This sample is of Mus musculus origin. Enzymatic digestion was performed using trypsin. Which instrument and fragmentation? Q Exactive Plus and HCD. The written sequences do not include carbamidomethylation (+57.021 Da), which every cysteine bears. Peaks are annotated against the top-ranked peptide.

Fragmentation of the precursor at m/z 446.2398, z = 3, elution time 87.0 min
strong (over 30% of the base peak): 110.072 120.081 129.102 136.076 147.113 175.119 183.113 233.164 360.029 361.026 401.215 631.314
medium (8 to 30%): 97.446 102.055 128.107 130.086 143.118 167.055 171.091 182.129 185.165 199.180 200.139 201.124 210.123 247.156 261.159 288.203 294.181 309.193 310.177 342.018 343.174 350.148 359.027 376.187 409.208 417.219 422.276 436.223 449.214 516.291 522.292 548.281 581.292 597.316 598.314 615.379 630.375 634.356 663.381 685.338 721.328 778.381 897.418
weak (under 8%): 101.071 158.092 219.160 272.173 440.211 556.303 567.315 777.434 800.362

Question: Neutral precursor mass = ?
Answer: The neutral mass is 1335.698 Da, from (m/z − 1.00728) × 3.

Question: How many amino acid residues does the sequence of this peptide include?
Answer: Peptide length = 11 residues.

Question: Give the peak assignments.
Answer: 175.119 = y1, 401.215 = y3, 548.281 = y4, 685.338 = y5, 343.174 = y5 2+, 800.362 = y6, 897.418 = y7, 449.214 = y7 2+, 158.092 = y1-NH3, 440.211 = y7-H2O 2+, 210.123 = b2-H2O, 309.193 = b3-H2O, 310.177 = b3-NH3, 422.276 = b4-H2O, 634.356 = b6-H2O, 101.071 = a1, 200.139 = a2, 350.148 = int(PDH), 102.055 = imm E, 110.072 = imm H, 120.081 = imm F

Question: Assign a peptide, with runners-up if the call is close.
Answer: QVVLPDHFPER - firm

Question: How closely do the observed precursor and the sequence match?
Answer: A theoretical m/z of 446.2385 puts the error at +3.0 ppm.

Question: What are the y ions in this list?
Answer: y1, y3, y4, y5, y6 and y7.